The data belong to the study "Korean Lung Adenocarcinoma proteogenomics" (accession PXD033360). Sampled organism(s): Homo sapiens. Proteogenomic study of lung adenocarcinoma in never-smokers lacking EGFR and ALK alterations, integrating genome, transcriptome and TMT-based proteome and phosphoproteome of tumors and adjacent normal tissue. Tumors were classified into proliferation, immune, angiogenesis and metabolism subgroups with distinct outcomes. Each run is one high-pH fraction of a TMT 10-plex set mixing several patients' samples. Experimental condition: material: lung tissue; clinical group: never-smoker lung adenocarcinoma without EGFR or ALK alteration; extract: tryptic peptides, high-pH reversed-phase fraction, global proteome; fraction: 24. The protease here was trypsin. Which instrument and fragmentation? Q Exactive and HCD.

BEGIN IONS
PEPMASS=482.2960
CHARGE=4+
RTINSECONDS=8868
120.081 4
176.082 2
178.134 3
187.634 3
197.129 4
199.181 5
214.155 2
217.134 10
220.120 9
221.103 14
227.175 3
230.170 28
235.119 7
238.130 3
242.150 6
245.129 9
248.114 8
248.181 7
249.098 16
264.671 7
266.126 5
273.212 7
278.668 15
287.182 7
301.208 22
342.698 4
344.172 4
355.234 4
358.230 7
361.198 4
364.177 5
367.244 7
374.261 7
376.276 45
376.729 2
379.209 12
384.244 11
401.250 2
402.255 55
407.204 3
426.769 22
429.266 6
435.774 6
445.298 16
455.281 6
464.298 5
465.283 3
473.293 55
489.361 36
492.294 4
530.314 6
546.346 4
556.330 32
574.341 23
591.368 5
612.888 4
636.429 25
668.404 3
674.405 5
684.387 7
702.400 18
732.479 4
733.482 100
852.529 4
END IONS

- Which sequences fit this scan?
  (tmt)-ATATQLLQHPFIK(tmt)
Certainty: 0.99

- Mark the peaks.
  120.081: F immonium, 199.181: internal-LL-CO, 214.155: internal-QL-CO, 217.134: internal-PF-CO, 227.175: internal-LL, 230.170: whole tag, 235.119: internal-HP, 238.130: internal-QH-CO, 242.150: internal-QL, 245.129: internal-PF, 266.126: internal-QH, 273.212: a1, 301.208: b1, 355.234: internal-QLL, 367.244: y4^2+, 374.261: a2, 376.276: y1, 379.209: internal-LQH, 384.244: b2-H2O, 402.255: b2, 435.774: y5^2+, 445.298: a3, 455.281: b3-H2O, 473.293: b3, 489.361: y2, 492.294: internal-LLQH, 546.346: a4, 556.330: b4-H2O, 574.341: b4, 612.888: y8^2+, 636.429: y3, 668.404: y9-NH3^2+, 674.405: a5, 684.387: b5-H2O, 702.400: b5, 733.482: y4

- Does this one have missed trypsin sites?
  Missed cleavages: none.